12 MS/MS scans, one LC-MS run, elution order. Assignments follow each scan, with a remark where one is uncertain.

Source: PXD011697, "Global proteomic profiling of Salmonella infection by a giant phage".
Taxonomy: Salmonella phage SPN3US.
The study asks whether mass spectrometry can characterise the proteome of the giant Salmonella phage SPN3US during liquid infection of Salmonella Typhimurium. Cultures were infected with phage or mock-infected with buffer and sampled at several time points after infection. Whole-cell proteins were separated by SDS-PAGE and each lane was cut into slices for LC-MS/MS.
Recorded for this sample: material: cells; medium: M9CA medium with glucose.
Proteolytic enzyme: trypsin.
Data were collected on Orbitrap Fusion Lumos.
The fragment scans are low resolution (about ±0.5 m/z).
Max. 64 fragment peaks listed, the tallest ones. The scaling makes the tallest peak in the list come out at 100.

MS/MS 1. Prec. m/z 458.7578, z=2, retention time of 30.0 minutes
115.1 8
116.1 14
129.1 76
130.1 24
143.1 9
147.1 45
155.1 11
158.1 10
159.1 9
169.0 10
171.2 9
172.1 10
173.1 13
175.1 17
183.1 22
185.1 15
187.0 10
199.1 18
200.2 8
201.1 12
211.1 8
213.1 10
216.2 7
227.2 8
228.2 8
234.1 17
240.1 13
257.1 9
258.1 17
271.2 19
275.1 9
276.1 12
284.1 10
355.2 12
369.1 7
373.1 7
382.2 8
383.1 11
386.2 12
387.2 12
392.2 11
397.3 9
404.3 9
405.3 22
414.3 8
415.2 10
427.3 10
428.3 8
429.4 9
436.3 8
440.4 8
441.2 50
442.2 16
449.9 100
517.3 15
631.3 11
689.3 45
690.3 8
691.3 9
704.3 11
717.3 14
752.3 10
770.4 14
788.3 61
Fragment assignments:
147.1  y1
234.1  y2
392.2  y4
689.3  y7
788.3  y8
228.2  b2
770.4  b8
129.1  y1-H2O
216.2  y2-H2O
211.1  b2-NH3
752.3  b8-H2O
449.9  parent-H2O++
690.3  y7 isotope
Putative IDs:
1) KVDVT[Dehydrated]GTSK (0.65)
2) KVDVTGT[Dehydrated]SK (0.10)
3) KVD[Dehydrated]VTGTSK (0.10)
Positional isomers that this scan does not fully resolve.

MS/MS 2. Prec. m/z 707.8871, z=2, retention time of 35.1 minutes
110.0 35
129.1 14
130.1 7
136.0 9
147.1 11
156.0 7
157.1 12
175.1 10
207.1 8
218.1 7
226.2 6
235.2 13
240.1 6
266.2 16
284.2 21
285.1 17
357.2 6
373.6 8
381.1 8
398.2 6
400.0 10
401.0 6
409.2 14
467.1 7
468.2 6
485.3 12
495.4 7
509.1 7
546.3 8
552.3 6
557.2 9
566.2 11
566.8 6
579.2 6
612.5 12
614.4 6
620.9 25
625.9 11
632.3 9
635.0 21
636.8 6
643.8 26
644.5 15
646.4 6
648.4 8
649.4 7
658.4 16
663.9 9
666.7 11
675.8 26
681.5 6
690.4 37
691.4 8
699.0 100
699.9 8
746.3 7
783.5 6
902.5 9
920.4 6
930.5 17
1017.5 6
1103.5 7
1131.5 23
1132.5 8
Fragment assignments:
147.1  y1
284.2  y2
398.2  y3
485.3  y4
783.5  y7
920.4  y8
495.4  b4
632.3  b5
746.3  b6
409.2  b7++
930.5  b8
1017.5  b9
1131.5  b10
635.0  b11++
266.2  y2-H2O
381.1  y3-NH3
614.4  b5-H2O
1103.5  a10
129.1  a1 or y1-H2O
566.2  y10++ or b10++
902.5  y8-H2O or a8
699.0  parent-H2O++
110.0  immonium H
1132.5  b10 isotope
Putative IDs:
1) RQPLHNALSNHK (0.99)
Theoretical neutral mass: 1413.7589 Da
Cleavages seen: 8 of 11
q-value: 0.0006
Taxon: Salmonella phage

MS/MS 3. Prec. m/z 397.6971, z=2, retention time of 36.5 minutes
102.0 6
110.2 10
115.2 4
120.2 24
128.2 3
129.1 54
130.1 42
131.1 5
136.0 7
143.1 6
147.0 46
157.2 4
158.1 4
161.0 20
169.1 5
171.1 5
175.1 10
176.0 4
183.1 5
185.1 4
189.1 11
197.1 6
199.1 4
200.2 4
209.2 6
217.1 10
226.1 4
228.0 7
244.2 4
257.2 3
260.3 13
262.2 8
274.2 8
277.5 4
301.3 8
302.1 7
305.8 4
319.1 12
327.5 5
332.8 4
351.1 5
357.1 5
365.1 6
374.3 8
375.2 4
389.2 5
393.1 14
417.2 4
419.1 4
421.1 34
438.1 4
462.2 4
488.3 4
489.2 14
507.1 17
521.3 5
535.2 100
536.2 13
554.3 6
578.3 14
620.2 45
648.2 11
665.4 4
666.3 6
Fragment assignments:
147.0  y1
260.3  y2
374.3  y3
521.3  y4
578.3  y5
217.1  b2
274.2  b3
421.1  b4
535.2  b5
648.2  b6
129.1  y1-H2O
189.1  a2
120.2  immonium F
536.2  b5 isotope
Putative IDs:
1) M[Oxidation]S[Dehydrated]GFNLK (0.90)
Theoretical neutral mass: 793.3793 Da
Cleavages seen: 5 of 6
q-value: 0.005

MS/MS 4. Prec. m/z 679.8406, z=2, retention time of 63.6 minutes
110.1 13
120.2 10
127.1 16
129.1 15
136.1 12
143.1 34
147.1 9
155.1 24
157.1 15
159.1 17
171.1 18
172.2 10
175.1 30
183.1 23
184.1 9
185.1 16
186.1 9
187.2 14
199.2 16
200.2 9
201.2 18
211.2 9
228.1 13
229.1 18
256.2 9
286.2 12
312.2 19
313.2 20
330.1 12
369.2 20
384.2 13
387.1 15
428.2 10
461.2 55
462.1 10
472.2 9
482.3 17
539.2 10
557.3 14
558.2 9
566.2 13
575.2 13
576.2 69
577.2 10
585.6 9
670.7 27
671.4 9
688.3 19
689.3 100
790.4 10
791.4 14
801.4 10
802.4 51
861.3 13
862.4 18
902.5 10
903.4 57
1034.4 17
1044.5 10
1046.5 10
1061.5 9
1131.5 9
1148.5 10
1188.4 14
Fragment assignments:
175.1  y1
461.2  y4
576.2  y5
689.3  y6
802.4  y7
903.4  y8
1034.4  y9
1131.5  y10
566.2  y10++
1188.4  y11
171.1  b2
228.1  b3
557.3  b6
157.1  y1-H2O
387.1  y3-NH3
539.2  b6-H2O
143.1  a2
428.2  a5
670.7  parent-H2O++
462.1  y4 isotope
577.2  y5 isotope
Putative IDs:
1) GIGPMTILN[Deamidated]GNDR (0.95)
Theoretical neutral mass: 1357.6660 Da
Cleavages seen: 9 of 12
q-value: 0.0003
Taxon: Salmonella phage

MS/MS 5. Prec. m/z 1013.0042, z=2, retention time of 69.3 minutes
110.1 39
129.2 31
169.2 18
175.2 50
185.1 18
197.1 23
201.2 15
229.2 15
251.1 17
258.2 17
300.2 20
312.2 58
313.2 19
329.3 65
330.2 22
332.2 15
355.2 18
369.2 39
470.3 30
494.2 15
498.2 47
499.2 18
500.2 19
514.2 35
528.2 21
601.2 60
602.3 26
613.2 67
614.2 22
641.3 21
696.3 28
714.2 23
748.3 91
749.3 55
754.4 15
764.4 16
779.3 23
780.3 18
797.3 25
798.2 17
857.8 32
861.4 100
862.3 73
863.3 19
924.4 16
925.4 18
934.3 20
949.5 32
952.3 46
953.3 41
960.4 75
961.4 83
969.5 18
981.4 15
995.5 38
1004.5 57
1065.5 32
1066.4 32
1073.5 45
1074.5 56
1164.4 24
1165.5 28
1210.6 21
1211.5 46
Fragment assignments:
175.2  y1
329.3  y3
514.2  y5
601.2  y6
748.3  y7
861.4  y8
960.4  y9
1073.5  y10
1210.6  y11
764.4  y14++
857.8  y16++
197.1  b2
312.2  b3
369.2  b4
498.2  b5
613.2  b6
714.2  b7
952.3  b9
1065.5  b10
1164.4  b11
696.3  b7-H2O
797.3  b8-H2O
934.3  b9-H2O
169.2  a2
924.4  a9
110.1  immonium H
499.2  b5 isotope
602.3  y6 isotope
614.2  b6 isotope
749.3  y7 isotope
Putative IDs:
1) [Delta:H(2)C(2)]-LGDGEDTTHLVIFSGQPGR (0.90)
Theoretical neutral mass: 2023.9963 Da
Cleavages seen: 15 of 18
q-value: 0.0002
Taxon: Salmonella phage

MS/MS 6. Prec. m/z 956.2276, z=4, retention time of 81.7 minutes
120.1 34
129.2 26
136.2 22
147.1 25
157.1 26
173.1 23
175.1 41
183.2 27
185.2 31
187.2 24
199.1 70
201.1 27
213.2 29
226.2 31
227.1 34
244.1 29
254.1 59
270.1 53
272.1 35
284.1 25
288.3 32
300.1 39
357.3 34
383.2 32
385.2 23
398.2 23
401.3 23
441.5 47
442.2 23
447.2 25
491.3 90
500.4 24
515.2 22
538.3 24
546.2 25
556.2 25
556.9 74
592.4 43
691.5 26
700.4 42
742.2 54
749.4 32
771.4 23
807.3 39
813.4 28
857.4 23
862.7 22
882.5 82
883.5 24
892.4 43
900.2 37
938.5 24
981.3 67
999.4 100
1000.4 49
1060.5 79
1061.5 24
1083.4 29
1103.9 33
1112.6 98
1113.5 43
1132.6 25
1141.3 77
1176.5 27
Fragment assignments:
175.1  y1
749.4  y5
1060.5  y8
892.4  y14++
1141.3  y19++
1176.5  y20++
199.1  b2
398.2  b4
556.2  b6
813.4  b9
900.2  b10
999.4  b11
500.4  b11++
771.4  b17++
157.1  y1-H2O
538.3  b6-H2O
742.2  b8 or y18+++
1112.6  b12 or y18++
120.1  immonium F
1000.4  b11 isotope
1061.5  y8 isotope
Putative IDs:
1) TPQAGTGEASVIADTAAGPETLNVEDHEPTLFELK[Carbamidomethyl]R (0.35)

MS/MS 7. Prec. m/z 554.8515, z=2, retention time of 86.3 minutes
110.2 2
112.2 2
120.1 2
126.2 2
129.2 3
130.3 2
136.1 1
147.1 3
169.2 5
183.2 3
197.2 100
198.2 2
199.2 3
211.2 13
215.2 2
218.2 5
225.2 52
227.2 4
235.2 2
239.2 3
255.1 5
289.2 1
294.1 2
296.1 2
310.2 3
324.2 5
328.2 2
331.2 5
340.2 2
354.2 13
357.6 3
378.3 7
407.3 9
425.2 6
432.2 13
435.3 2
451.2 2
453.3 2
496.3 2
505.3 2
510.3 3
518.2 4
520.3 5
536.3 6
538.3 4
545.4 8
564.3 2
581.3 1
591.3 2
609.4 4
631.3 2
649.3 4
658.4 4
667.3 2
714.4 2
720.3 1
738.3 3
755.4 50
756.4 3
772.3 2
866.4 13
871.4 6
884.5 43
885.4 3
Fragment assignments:
147.1  y1
218.2  y2
331.2  y3
432.2  y4
545.4  y5
658.4  y6
755.4  y7
378.3  y7++
884.5  y8
225.2  b2
354.2  b3
129.2  y1-H2O
866.4  y8-H2O
197.2  a2
756.4  y7 isotope
885.4  y8 isotope
Putative IDs:
1) [Delta:H(2)C(2)]-VVEPLITLAK (0.80)

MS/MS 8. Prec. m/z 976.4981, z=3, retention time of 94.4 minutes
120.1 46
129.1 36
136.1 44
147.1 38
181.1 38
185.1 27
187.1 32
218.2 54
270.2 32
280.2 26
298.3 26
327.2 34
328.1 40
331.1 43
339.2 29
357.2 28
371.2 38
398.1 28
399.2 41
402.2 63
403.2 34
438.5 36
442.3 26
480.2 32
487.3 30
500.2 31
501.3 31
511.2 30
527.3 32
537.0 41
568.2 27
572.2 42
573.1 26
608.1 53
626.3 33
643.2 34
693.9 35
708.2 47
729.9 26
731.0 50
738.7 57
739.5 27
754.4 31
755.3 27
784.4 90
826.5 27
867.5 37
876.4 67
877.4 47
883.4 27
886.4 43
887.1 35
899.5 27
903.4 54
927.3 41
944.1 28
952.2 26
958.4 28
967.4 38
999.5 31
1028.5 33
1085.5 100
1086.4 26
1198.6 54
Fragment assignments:
187.1  y2
398.1  y4
511.2  y5
626.3  y6
739.5  y7
886.4  y8
568.2  b6
328.1  b7++
784.4  b8
1198.6  b11
120.1  immonium F
Putative IDs:
1) GGIRALSEWLN[Deamidated]ENTALDVTFIDIPNPA (0.80)
2) GGIRALSEWLNEN[Deamidated]TALDVTFIDIPNPA (0.10)

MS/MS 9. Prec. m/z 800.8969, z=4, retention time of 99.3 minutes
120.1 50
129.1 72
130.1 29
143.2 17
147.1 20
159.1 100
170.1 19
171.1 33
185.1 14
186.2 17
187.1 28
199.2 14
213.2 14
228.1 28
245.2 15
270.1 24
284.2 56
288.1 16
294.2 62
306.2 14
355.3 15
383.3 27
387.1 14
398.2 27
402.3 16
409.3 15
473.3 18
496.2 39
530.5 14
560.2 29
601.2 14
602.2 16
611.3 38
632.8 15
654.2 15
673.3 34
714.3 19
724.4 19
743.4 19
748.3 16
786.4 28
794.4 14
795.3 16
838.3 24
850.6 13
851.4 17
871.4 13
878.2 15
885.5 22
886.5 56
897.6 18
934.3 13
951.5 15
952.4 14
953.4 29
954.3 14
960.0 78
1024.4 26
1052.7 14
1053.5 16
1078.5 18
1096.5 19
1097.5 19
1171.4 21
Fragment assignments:
147.1  y1
294.2  y2
409.3  y3
496.2  y4
611.3  y5
306.2  y5++
724.4  y6
838.3  y7
953.4  y8
1024.4  y9
1171.4  y10
743.4  y12++
851.4  y14++
886.5  y15++
960.0  y16++
171.1  b2
284.2  b3
383.3  b4
1096.5  b10
129.1  y1-H2O
143.2  a2
355.3  a4
794.4  y13++ or b7
120.1  immonium F
159.1  immonium W
954.3  y8 isotope
Putative IDs:
1) LGIVKPWNSTWFANTK[Carbamidomethyl]EFADNLDSDFK (0.70)

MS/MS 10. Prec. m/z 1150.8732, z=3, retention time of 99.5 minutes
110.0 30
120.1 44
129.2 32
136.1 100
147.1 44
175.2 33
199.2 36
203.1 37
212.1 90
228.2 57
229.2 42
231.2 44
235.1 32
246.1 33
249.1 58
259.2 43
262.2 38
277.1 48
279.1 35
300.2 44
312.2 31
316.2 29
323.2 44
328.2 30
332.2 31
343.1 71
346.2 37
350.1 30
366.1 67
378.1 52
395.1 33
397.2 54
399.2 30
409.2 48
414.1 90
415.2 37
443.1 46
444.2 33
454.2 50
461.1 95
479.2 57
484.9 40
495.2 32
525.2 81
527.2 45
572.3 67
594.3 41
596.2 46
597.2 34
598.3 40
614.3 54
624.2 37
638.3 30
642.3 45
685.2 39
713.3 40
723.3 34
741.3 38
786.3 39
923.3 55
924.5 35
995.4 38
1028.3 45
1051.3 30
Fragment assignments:
147.1  y1
262.2  y2
409.2  y3
572.3  y4
685.2  y5
786.3  y6
923.3  y7
1051.3  y8
1028.3  y18++
277.1  b2
479.2  b4
642.3  b5
741.3  b6
249.1  a2
110.0  immonium H
120.1  immonium F
136.1  immonium Y
924.5  y7 isotope
Putative IDs:
1) EFSDYVQPNMALAN[Deamidated]GSIDANLFQHTLYFDK at M+1 (0.70)
2) EFSDYVQPNMALANGSIDAN[Deamidated]LFQHTLYFDK at M+1 (0.10)
3) EFSDYVQPN[Deamidated]MALANGSIDANLFQHTLYFDK at M+1 (0.05)

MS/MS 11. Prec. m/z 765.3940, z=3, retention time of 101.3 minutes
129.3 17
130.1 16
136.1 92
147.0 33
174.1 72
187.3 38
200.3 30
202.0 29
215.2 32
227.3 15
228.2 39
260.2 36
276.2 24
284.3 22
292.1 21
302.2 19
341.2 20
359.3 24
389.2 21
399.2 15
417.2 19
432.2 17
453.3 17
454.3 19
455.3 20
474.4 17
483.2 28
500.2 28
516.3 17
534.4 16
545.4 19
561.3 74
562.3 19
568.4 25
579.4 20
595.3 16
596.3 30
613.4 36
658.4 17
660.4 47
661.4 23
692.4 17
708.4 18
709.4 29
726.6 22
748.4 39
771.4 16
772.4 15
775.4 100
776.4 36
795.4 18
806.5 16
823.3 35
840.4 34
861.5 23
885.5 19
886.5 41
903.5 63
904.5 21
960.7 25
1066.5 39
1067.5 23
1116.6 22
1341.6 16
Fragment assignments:
147.0  y1
260.2  y2
359.3  y3
474.4  y4
561.3  y5
660.4  y6
775.4  y7
903.5  y8
1066.5  y9
1341.6  y11
215.2  b2
500.2  b5
613.4  b6
840.4  b8
341.2  y3-H2O
885.5  y8-H2O
886.5  y8-NH3
483.2  b5-NH3
595.3  b6-H2O
596.3  b6-NH3
708.4  b7-H2O
709.4  b7-NH3
187.3  a2
136.1  immonium Y
562.3  y5 isotope
661.4  y6 isotope
776.4  y7 isotope
904.5  y8 isotope
1067.5  y9 isotope
Putative IDs:
1) LTGNNLLNLGW[Dioxidation]YQDVSDVLK (0.85)
Theoretical neutral mass: 2293.1590 Da
Cleavages seen: 14 of 19
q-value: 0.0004

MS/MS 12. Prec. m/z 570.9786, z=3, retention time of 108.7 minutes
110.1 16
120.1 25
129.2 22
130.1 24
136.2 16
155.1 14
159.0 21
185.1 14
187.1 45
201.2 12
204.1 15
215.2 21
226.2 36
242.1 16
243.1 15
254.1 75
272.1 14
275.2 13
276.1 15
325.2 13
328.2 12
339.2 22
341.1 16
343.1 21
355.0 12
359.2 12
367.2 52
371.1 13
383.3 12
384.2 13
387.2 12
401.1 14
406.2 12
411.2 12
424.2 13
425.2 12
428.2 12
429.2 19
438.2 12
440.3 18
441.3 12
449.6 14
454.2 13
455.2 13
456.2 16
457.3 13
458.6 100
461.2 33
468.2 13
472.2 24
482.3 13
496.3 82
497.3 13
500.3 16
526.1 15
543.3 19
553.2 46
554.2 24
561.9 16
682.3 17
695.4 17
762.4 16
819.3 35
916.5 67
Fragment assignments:
204.1  y2
275.2  y3
461.2  y4
762.4  y7
819.3  y8
916.5  y9
458.6  y9++
254.1  b2
367.2  b3
496.3  b4
682.3  b5
187.1  y2-NH3
226.2  a2
159.0  immonium W
497.3  b4 isotope
Putative IDs:
1) [Delta:H(2)C(2)]-NLIEWLPGSTIWAGK (0.90)
Theoretical neutral mass: 1709.9141 Da
Cleavages seen: 10 of 14
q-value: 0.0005